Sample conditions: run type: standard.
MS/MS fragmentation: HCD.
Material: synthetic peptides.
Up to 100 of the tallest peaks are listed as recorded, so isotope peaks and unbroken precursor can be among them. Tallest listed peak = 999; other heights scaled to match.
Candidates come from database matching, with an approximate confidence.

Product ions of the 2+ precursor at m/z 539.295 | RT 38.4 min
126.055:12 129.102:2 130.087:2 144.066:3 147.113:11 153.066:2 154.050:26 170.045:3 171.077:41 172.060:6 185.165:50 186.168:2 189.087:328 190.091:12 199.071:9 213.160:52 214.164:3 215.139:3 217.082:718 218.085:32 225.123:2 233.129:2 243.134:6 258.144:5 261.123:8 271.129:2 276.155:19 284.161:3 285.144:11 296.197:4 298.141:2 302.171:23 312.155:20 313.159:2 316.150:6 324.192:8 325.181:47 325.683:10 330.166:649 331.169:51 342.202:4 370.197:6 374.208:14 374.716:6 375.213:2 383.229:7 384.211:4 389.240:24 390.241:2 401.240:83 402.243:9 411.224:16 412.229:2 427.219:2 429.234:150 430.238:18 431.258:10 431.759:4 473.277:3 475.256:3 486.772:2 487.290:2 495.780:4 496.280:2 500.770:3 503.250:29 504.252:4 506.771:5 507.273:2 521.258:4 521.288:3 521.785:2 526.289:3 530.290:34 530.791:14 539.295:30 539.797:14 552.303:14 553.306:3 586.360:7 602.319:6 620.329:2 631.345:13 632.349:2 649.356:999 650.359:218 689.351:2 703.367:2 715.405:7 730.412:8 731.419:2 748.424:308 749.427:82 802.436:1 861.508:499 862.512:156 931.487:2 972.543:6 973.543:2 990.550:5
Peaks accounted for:
147.113 → y1 +K
276.155 → y2 +E
389.240 → y3 +L
552.303 → y4 +Y
649.356 → y5 +P
325.181 → y5²⁺
748.424 → y6 +V
374.716 → y6²⁺
861.508 → y7 +L
431.258 → y7²⁺
990.550 → y8 +E
495.780 → y8²⁺
217.082 → b2 +SE
330.166 → b3 +L
429.234 → b4 +V
526.289 → b5 +P
689.351 → b6 +Y
802.436 → b7 +L
129.102 → y1-H2O
130.087 → y1-NH3
258.144 → y2-H2O
631.345 → y5-H2O
730.412 → y6-H2O
972.543 → y8-H2O
486.772 → y8-H2O²⁺
199.071 → b2-H2O
312.155 → b3-H2O
411.224 → b4-H2O
189.087 → a2
302.171 → a3
401.240 → a4
530.290 → precursor-H2O²⁺
539.295 → precursor²⁺
185.165 → int. LV-CO
213.160 → int. LV
215.139 → int. EL-CO
225.123 → int. EL-H2O
233.129 → int. PY-CO
243.134 → int. EL
261.123 → int. PY
324.192 → int. ELV-H2O
342.202 → int. ELV
374.208 → int. PYL
473.277 → int. LVPY
503.250 → int. PYLE
186.168 → int. LV-CO+i
190.091 → a2+i
214.164 → int. LV+i
218.085 → b2+i
313.159 → b3-H2O+i
325.683 → y5²⁺+i
331.169 → b3+i
375.213 → int. PYL+i
390.241 → y3+i
402.243 → a4+i
412.229 → b4-H2O+i
430.238 → b4+i
431.759 → y7²⁺+i
496.280 → y8²⁺+i
504.252 → int. PYLE+i
530.791 → precursor-H2O²⁺+i
539.797 → precursor²⁺+i
553.306 → y4+i
632.349 → y5-H2O+i
650.359 → y5+i
731.419 → y6-H2O+i
749.427 → y6+i
862.512 → y7+i
973.543 → y8-H2O+i
Top candidate: SELVPYLEK [0.99]
Backbone bonds with an ion: 8 of 8; Precursor neutral mass: 1076.575 Da; Order not fixed by the main ion series: none